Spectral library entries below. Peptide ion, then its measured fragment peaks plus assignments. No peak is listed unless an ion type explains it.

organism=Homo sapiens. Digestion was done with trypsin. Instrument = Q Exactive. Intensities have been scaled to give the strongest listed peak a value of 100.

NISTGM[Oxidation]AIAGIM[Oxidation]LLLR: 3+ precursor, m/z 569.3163
158.092 4 y1-NH3+
175.119 26 y1+
200.139 100 a2+
242.150 3 int(IAG)
246.108 6 int(STG)
271.176 4 y2-NH3+
276.100 8 int(GM[Oxidation]A)
306.110 4 int(TGM[Oxidation])
377.149 5 int(TGM[Oxidation]A)
384.260 4 y3-NH3+
393.144 7 int(STGM[Oxidation])
401.286 11 y3+
473.236 3 b5+
597.407 21 y5-CH4SO+
620.269 6 b6+
661.404 18 y5+
673.295 3 b7-H2O+
674.280 3 b7-NH3+
691.305 9 b7+
710.492 5 y6-CH4SO+
767.512 33 y7-CH4SO+
774.488 3 y6+
831.510 22 y7+
838.549 59 y8-CH4SO+
902.546 34 y8+
951.633 8 y9-CH4SO+
1015.635 6 y9+
1022.669 6 y10-CH4SO+
Posterior probability: 0.99